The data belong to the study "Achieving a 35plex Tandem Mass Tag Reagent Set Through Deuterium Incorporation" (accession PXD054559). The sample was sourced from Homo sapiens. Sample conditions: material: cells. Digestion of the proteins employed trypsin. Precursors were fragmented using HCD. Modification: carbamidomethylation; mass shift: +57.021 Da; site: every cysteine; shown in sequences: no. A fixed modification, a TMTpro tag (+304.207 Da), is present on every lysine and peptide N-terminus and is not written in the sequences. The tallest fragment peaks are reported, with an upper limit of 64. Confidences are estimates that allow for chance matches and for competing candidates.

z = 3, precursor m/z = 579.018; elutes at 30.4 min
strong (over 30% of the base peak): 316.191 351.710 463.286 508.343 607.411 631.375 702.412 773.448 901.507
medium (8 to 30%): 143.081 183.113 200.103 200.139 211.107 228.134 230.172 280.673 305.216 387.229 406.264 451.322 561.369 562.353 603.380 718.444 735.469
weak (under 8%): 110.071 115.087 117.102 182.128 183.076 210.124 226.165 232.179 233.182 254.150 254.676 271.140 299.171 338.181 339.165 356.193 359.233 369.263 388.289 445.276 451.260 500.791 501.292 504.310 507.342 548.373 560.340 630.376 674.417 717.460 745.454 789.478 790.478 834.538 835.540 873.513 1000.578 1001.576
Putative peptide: TGPAAAQVQVGK
Certainty: high, 99%
Other contenders: n/a
Modified residues: only the fixed ones
Formula: C64[13C]14H133N17[15N]4O22
Calculated mass: 1734.0285 Da
Matched intensity: 67%
Bond coverage: 11 of 11
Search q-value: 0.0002
Protein: Treacle protein (TCOF1, Q13428)
Organism: Homo sapiens
Ion assignments:
y2 508.343
b4 631.375
b5 702.412
y3 607.411
b6 773.448
b2 463.286
b7 901.507
y1 451.322
internal AQ 200.103
y4 735.469
internal QV 228.134
y4-NH3 718.444
internal QV-CO 200.139
b1 406.264
whole tag 305.216
a4 603.380
internal AA 143.081
a5 674.417
y5 834.538
internal AA-CO 115.087
a7 873.513
b8 1000.578
y4-H2O 717.460
a6 745.454
internal AAQ 271.140
y1++ 226.165
y2++ 254.676
internal QVQ 356.193
internal AQV 299.171
b2-H2O 445.276
b3 560.340